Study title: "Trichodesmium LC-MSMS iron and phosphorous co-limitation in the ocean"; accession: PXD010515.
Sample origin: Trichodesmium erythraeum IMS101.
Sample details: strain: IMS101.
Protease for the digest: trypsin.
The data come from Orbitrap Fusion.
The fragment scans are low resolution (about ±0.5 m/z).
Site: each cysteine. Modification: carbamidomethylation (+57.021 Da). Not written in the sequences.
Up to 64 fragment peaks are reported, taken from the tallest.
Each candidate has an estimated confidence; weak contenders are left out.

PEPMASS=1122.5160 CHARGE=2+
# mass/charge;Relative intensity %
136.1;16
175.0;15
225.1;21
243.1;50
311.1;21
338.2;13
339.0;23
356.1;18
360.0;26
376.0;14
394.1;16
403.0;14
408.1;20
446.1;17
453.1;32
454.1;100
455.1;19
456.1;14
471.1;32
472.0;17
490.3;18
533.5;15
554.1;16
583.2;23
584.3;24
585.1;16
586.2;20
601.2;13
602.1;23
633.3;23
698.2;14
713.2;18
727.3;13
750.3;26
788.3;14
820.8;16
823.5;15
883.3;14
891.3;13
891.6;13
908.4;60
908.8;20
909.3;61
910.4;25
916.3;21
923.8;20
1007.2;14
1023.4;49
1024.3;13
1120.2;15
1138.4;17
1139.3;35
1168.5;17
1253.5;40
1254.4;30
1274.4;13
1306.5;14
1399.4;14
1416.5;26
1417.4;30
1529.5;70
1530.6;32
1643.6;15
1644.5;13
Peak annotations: 136.1 = Y immonium; 175.0 = y1; 225.1 = b2-H2O; 243.1 = b2; 338.2 = b3-H2O; 339.0 = b3-NH3; 356.1 = b3; 376.0 = y3; 453.1 = b4-H2O; 454.1 = b4-NH3; 455.1 = b4-NH3+i; 471.1 = b4; 490.3 = y4; 584.3 = b5-H2O; 586.2 = y5-NH3; 602.1 = b5; 698.2 = b6-NH3; 750.3 = y6; 891.3 = y8-NH3; 908.4 = y8; 1023.4 = y9; 1024.3 = y9+i; 1138.4 = y10; 1253.5 = y11; 1254.4 = y11+i; 1416.5 = y12; 1529.5 = y13; 1530.6 = y13+i
Candidate: QNIDMILYDDDGTFLNNSR
Match probability: 99%
Modified residues: none
Formula: C95H146N26O35S
Species: Trichodesmium erythraeum
Order not shown by the fragments: Q1-N2, G12-T13, F14-L15, N17-S18